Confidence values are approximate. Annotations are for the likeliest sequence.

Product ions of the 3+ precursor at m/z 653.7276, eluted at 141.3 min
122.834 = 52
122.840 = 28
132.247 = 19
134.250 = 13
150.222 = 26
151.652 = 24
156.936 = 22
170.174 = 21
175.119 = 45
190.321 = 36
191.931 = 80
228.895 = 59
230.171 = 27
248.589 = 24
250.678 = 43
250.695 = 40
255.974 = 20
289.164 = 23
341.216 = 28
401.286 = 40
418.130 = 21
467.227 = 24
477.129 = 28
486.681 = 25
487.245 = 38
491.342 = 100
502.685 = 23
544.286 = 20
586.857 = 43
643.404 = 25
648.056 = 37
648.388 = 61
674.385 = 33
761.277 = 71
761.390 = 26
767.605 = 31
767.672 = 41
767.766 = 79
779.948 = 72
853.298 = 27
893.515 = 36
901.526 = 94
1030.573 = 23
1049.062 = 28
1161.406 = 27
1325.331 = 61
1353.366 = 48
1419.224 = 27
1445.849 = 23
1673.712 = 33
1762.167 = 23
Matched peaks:
  175.12 y1
  230.17 intact tag
  401.29 y3
  586.86 b6²⁺
  643.40 b7²⁺
  648.06 prec-NH3³⁺
  648.39 prec-NH3³⁺ M+1
  674.39 y6
  779.95 b10²⁺
Peptide candidates:
- (+229.16)-TK(+229.16)LENQIASDLLR (confidence 90%)
Formula: C80[13C]8H153N21[15N]2O26
Calculated monoisotopic mass: 1958.1566 Da
Precursor error: +2.2 ppm
Share of listed intensity explained: 20%
Cleavages seen: 4 of 12
Taxon: Lacticaseibacillus rhamnosus
Neutral mass: 1958.161 Da
Order taken from the database: T1-Q6, A8-D10

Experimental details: The specimen is from Lacticaseibacillus rhamnosus. Recorded for this sample: strain: BS-Pro-8 (KCTC 15876BP); material: bacterial vesicles (extracellular vesicles and cell-derived vesicles, pooled); method: TMT 6-plex, nano-LC C18, Orbitrap Exploris 480; tmt channels: extracellular vesicles and cell-derived vesicles. Digestion of the proteins employed trypsin. Note that fragmentation was by HCD.